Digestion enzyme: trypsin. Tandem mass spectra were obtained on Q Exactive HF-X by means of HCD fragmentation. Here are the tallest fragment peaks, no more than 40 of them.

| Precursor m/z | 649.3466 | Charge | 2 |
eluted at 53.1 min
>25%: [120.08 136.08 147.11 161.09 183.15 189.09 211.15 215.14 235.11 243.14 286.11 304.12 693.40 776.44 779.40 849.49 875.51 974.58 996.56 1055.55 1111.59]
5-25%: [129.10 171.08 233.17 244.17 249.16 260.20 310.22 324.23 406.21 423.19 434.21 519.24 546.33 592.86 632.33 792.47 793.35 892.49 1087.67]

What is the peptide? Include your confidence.
LEYLFEQDIK
Estimated confidence: high, 99%

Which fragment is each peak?
120.08: immonium F
129.10: y1-H2O
136.08: immonium Y
147.11: y1
215.14: a2
243.14: b2
260.20: y2
406.21: b3
632.33: y5
779.40: y6
892.49: y7
1055.55: y8
Probably mixed in: TSDFGVFTNAIK/2 at m/z 650.34, with b2 189.09, b3 304.12, y5 546.33, y6 693.40, y7 792.47, y8 849.49, y9 996.56, y10 1111.59